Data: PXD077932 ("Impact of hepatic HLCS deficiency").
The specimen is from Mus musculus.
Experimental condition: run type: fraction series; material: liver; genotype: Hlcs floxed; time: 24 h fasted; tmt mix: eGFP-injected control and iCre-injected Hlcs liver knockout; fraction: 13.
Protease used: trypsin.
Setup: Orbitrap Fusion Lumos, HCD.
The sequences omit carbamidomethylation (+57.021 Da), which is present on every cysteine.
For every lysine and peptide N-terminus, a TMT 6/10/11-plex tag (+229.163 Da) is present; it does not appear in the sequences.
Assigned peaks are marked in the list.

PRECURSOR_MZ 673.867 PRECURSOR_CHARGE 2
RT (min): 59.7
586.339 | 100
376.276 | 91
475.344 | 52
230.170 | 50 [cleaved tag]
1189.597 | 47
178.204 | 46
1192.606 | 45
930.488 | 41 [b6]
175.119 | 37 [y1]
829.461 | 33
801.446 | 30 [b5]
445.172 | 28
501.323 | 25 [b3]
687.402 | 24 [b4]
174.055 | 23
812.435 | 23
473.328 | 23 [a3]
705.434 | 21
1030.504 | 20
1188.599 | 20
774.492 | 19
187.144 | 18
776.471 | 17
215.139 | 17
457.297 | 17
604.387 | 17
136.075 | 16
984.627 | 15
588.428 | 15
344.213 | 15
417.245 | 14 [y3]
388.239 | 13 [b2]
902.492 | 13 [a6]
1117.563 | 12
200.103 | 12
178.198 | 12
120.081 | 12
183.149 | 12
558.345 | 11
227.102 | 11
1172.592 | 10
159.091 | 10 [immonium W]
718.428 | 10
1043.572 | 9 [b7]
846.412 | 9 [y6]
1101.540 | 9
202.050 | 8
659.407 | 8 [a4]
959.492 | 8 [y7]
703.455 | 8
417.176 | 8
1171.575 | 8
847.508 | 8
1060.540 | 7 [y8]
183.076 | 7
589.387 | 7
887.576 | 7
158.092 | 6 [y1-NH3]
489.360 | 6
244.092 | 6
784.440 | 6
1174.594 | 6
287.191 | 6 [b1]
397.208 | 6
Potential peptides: {"GTLWNEIER": "confident"}
Matched intensity: 27%
Cleavages seen: 8 of 8
Protein's organism: Mus musculus
Measured neutral mass: 1345.719 Da
Order not shown by the fragments: none